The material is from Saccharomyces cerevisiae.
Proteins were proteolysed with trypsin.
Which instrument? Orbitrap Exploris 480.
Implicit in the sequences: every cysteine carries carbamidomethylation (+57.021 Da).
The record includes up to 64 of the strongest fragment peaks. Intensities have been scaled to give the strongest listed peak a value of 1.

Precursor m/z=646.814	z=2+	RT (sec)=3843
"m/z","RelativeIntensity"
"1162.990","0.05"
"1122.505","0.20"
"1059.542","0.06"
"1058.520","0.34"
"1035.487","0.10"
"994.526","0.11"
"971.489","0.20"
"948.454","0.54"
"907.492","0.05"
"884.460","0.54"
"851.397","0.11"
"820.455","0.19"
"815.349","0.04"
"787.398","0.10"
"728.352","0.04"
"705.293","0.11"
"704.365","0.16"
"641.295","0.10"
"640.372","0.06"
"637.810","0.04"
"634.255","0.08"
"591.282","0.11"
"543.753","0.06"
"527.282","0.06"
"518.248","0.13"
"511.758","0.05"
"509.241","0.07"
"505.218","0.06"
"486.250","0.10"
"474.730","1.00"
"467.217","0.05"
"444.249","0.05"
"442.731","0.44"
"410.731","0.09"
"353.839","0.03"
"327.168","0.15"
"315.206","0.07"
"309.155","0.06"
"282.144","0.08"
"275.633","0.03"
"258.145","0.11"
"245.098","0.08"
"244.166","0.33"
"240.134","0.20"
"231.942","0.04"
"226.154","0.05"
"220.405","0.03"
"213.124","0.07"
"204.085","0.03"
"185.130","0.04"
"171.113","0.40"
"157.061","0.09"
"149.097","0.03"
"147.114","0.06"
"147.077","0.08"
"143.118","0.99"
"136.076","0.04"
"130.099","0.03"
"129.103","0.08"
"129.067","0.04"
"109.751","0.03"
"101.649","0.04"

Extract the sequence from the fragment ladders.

The precursor's neutral mass is 1291.613 Da, given m/z 646.814 and charge 2+.

With water plus a proton (19.018) as the starting point, the y ladder from the C-terminus reads:
y1 147.114: +128.096 = K
y2 244.166: +97.052 = P
y3 315.206: +71.040 = A
y4 444.249: +129.043 = E
y5 591.282: +147.033 = M(+15.99)
y6 704.365: +113.083 = L/I
y7 851.397: +147.032 = M(+15.99)
y8 948.454: +97.057 = P
y9 1035.487: +87.033 = S
MH+ minus the last y ion: 257.13 = a gap that may be A + W, or E + K, or R + T (this step gives no order)

Take a proton (1.007) as the start and read the b series from the N-terminus:
b2 171.113: +170.106 = a gap that may be A + V, or G + L/I (this step gives no order)
b3 258.145: +87.032 = S

What the steps support is [170.106]SSPM[Oxidation]LM[Oxidation]EAPK; they leave the rest open. Leu and Ile weigh the same, so both are written L.

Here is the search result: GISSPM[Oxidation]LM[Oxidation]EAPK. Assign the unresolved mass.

Gap 170.106 -> GI (170.106)
Peptide mass: 1291.615 Da (calculated).

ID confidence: 0.99
Marked peaks:
- 147.114: y1 +K
- 244.166: y2 +P
- 315.206: y3 +A
- 444.249: y4 +E
- 591.282: y5 +M[Oxidation]
- 704.365: y6 +L
- 851.397: y7 +M[Oxidation]
- 948.454: y8 +P
- 474.730: y8++
- 1035.487: y9 +S
- 518.248: y9++
- 171.113: b2 +GI
- 258.145: b3 +S
- 129.103: y1-H2O
- 226.154: y2-H2O
- 527.282: y5-CH4SO
- 640.372: y6-CH4SO
- 787.398: y7-CH4SO
- 884.460: y8-CH4SO
- 442.731: y8-CH4SO++
- 971.489: y9-CH4SO
- 486.250: y9-CH4SO++
- 509.241: y9-H2O++
- 1058.520: y10-CH4SO
- 240.134: b3-H2O
- 327.168: b4-H2O
- 143.118: a2
- 637.810: precursor-H2O++
- 245.098: int PM[Oxidation]
- 505.218: int PM[Oxidation]LM[Oxidation]
- 634.255: int PM[Oxidation]LM[Oxidation]E
- 705.293: int PM[Oxidation]LM[Oxidation]EA